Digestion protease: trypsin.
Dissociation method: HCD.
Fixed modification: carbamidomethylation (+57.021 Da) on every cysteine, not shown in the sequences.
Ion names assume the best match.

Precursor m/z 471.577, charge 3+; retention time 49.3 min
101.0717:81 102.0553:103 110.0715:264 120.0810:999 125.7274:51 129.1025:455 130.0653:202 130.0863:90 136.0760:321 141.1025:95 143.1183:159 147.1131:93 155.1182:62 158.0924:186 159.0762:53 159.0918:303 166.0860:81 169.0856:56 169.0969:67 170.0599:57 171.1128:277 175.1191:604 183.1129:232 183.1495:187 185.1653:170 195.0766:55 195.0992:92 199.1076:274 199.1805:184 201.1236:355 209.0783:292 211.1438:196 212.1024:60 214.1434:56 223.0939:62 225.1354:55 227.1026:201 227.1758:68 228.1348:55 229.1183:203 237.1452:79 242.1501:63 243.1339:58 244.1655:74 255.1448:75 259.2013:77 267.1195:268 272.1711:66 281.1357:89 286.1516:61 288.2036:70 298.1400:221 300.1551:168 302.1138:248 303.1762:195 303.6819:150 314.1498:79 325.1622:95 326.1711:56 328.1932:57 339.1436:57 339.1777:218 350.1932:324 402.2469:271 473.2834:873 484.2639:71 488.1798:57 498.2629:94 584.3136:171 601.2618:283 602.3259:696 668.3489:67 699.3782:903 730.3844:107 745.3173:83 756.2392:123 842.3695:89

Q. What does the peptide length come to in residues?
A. Peptide length = 12 residues.

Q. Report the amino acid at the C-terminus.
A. Arginine, R.

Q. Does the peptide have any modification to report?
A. No.

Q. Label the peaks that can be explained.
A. 101.0717 [Q immonium], 102.0553 [E immonium], 143.1183 [a2], 158.0924 [y1-NH3], 159.0918 [W immonium], 171.1128 [b2], 175.1191 [y1], 237.1452 [y4 2+], 286.1516 [y2-NH3], 298.1400 [internal-PEA], 300.1551 [b3], 303.1762 [y2], 326.1711 [internal-DLP], 350.1932 [y6 2+], 402.2469 [y3], 473.2834 [y4], 488.1798 [internal-GEWD], 584.3136 [y5-H2O], 601.2618 [b5], 602.3259 [y5], 699.3782 [y6]

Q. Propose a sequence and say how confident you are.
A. LGEWDLPEAVQR 0.99